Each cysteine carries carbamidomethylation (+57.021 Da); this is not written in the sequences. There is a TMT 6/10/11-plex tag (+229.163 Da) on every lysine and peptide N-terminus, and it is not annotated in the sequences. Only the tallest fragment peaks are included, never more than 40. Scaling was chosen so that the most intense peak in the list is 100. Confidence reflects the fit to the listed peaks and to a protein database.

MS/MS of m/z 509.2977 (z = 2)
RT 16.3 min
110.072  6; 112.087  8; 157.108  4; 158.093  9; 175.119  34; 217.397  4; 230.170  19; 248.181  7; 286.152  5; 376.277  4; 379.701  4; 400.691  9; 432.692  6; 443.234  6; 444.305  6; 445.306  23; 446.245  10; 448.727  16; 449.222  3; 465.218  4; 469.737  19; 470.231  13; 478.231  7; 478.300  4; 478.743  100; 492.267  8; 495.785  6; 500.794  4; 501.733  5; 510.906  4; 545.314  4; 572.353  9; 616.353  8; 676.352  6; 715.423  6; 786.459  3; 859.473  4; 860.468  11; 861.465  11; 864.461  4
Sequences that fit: {"TDVAVAGR": "high"}
Mods: only the fixed ones | Formula: C40[13C]4H77N12[15N]O14 | Intensity explained: 28% | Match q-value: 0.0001 | Organism: Rattus norvegicus | Order not fixed by the main ion series: T1-D2
Labelled peaks:
112.087 imm(R-NH3)
157.108 y1-H2O
158.093 y1-NH3
175.119 y1
230.170 cleaved tag
286.152 y3-NH3
446.245 b2
545.314 b3
572.353 y6
616.353 b4
715.423 b5
786.459 b6

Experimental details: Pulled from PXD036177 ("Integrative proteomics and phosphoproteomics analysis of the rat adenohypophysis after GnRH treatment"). Biological source: Rattus norvegicus. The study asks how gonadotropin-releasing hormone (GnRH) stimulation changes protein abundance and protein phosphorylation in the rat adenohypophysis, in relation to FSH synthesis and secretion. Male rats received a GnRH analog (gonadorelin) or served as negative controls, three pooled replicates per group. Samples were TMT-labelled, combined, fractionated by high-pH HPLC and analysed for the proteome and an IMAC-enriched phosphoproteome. Digestion was done with trypsin. Instrument: Q Exactive HF (fragmentation by HCD).